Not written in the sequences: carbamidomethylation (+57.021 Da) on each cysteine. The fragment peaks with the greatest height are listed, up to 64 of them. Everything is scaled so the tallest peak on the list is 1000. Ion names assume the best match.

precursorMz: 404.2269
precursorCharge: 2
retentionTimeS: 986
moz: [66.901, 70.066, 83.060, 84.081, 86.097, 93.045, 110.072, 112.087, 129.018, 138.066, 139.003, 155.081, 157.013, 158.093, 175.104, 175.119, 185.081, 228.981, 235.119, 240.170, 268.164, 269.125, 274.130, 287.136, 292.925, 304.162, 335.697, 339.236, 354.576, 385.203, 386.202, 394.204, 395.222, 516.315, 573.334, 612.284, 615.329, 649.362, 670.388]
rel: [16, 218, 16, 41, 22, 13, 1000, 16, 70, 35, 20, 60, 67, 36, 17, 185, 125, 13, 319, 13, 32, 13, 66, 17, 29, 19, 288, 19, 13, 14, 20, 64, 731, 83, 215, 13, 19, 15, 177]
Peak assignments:
ion	m/z
y1	175.119
y2	304.162
y4	516.315
y5	573.334
y6	670.388
y6^2	335.697
b2	235.119
y1-NH3	158.093
y2-NH3	287.136
y3-NH3	386.202
b3-H2O	274.130
b6-H2O	615.329
prec-H2O^2	395.222
int(PG)	155.081
int(PGI)	268.164
imm P	70.066
imm L/I	86.097
imm H	110.072
imm R-NH3	112.087
Peptide: HPGIVER
Confidence in the match: confident, 99%
Mods: none
Monoisotopic mass: 806.4399 Da
Matched intensity: 85%
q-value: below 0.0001
Organism: Bacillus atrophaeus
Neutral mass: 806.439 Da
Order not fixed by the main ion series: I4-V5

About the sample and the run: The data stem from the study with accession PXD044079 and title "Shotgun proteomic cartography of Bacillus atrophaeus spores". Species: Bacillus atrophaeus ATCC 9372. Conditions of this sample: strain: ATCC 9372; material: spores; extract: SDS-PAGE single band, trypsin digest. Digest: trypsin. For these measurements the instrument was Q Exactive HF.